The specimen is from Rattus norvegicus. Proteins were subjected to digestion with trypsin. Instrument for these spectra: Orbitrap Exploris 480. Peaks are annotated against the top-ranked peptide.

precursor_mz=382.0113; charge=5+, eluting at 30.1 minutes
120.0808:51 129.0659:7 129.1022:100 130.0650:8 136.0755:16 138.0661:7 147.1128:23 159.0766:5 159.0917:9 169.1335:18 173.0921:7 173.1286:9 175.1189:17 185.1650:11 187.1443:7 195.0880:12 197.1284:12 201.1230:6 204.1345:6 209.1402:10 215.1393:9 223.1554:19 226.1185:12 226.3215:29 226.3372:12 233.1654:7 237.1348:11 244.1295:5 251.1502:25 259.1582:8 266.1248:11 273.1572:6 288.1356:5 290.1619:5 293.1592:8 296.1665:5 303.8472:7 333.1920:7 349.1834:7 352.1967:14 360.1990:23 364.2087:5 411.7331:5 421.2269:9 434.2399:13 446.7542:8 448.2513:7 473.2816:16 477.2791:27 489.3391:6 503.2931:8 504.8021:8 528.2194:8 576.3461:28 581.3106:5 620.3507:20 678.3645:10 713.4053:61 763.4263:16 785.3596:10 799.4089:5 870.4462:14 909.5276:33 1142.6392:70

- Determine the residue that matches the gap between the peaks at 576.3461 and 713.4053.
  The gap amounts to 137.0592; the matching residue is histidine (H) at residue mass 137.0589.

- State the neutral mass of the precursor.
  By the relation M = (m/z − 1.00728) × 5, M is 1905.020 Da.

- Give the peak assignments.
  147.1128: y1 +K | 477.2791: y4 +SSR | 576.3461: y5 +V | 713.4053: y6 +H | 909.5276: y8 +PV | 303.8472: y8^3+ | 504.8021: y9^2+ +V | 129.0659: b2 +AG | 266.1248: b3 +H | 528.2194: b5 +FD | 785.3596: b7 +KE | 129.1022: y1-H2O | 446.7542: y8-NH3^2+ | 120.0808: Imm-F

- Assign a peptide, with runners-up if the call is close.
  1. AGHFDKEIVPVHVSSRK 0.99

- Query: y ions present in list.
  y1, y4, y5, y6, y8 and y9.